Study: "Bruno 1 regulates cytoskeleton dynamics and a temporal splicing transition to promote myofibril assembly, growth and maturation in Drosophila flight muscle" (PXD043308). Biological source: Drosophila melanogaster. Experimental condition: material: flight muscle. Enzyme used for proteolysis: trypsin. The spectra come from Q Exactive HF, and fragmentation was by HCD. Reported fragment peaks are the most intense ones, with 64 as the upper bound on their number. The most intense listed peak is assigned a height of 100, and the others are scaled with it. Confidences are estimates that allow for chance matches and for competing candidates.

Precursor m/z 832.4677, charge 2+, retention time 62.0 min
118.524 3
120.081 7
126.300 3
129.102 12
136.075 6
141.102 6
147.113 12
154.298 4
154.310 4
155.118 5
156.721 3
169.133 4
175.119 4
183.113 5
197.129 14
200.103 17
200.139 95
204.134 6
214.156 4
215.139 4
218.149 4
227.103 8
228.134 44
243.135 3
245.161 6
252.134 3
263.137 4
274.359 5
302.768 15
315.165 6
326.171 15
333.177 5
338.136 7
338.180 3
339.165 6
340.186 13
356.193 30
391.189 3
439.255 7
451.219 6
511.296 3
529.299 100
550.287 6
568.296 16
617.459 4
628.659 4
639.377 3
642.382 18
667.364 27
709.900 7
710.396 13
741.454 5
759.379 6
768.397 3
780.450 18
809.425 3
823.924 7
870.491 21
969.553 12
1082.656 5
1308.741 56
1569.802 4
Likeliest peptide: NIQPELVEVIPVEGK (very strong, 99%)
Mods: none; Matched intensity: 75%; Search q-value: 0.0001; From protein: [F-actin]-monooxygenase Mical (Mical, Q86BA1); Residues: 2392-2406; Taxon: Drosophila melanogaster; Observed mass: 1662.921 Da
Fragment annotation: 129.102 y1-H2O, 147.113 y1, 169.133 int. PV-CO, 197.129 int. PV, 200.139 a2, 204.134 y2, 215.139 int. EL-CO, 227.103 int. PE, 228.134 b2, 243.135 int. EL, 315.165 y3-H2O, 326.171 int. PVE, 333.177 y3, 338.180 b3-H2O, 339.165 b3-NH3, 340.186 int. PEL, 356.193 b3, 439.255 int. PELV, 529.299 y5, 568.296 int. PELVE, 642.382 y6, 667.364 int. PELVEV, 709.900 y13-H2O++, 710.396 y13-NH3++, 741.454 y7, 870.491 y8, 969.553 y9, 1082.656 y10, 1308.741 y12